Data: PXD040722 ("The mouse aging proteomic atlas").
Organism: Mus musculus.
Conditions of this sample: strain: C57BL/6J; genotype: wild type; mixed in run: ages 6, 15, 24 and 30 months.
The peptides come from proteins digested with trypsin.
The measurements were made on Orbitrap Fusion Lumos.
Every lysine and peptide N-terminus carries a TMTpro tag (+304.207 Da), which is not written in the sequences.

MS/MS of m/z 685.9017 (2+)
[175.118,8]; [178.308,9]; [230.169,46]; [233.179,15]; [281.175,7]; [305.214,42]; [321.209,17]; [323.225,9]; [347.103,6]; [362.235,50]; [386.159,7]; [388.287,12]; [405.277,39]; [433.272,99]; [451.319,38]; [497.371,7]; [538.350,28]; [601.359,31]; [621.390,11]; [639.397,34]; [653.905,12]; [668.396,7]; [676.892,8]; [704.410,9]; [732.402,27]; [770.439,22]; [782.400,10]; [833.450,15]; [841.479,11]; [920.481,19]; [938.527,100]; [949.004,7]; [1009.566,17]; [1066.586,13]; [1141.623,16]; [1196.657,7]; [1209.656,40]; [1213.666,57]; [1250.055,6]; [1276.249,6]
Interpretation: GAPAMTSK
Conf.: 99%
Calculated monoisotopic mass: 1369.7885 Da; Cleavages seen: 7 of 7; Organism: Mus musculus; Order not shown by the fragments: none
Annotation: 305.214 = tag ion, 362.235 = b1, 405.277 = a2, 433.272 = b2, 451.319 = y1, 538.350 = y2, 601.359 = b4, 621.390 = y3-18, 639.397 = y3, 676.892 = parent-18(2+), 704.410 = a5, 732.402 = b5, 770.439 = y4, 833.450 = b6, 841.479 = y5, 920.481 = b7, 938.527 = y6, 1009.566 = y7